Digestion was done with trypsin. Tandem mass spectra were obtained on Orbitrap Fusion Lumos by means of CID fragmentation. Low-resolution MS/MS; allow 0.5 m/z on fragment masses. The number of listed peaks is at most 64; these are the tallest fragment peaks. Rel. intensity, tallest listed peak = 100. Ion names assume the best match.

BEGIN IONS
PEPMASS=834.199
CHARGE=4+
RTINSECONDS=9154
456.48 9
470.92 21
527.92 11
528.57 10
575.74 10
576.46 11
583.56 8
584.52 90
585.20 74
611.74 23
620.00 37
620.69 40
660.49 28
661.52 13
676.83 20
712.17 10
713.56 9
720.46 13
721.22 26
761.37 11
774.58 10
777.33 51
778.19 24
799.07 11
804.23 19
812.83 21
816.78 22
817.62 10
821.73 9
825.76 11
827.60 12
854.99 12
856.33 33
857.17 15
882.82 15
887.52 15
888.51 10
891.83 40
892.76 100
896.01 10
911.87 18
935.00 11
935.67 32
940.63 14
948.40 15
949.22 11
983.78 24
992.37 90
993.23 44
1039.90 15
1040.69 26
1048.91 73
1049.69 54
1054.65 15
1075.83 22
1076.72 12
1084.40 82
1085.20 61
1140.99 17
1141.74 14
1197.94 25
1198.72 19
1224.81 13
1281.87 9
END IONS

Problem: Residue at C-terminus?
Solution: Arginine, R.

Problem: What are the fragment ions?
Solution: 660.49 [y6] | 887.52 [y8 +NI] | 720.46 [y13++] | 777.33 [y14++ +I] | 935.00 [y18++] | 992.37 [y19++ +N] | 1048.91 [y20++ +L] | 1084.40 [y21++ +A] | 1140.99 [y22++ +L] | 1197.94 [y23++ +N] | 799.07 [y23+++] | 456.48 [b2 +[TMT6plex]-II] | 584.52 [b3 +Q] | 713.56 [b4 +E] | 827.60 [b5 +N] | 940.63 [b6 +L] | 1054.65 [b7 +N] | 948.40 [b16++] | 812.83 [y15++ or b13++] | 856.33 [b14++ or y16++] | 891.83 [b15++ or y17++] | 661.52 [y6 isotope] | 888.51 [y8 isotope]

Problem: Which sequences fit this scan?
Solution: [TMT6plex]-IIQENLNLALNSASAIGC[Carbamidomethyl]HVVNIGAEDLR (99%)

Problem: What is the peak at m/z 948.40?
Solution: What appears at m/z 948.40 is b16++, namely the first 16 residues (IIQENLNLALNSASAI), charge 2+.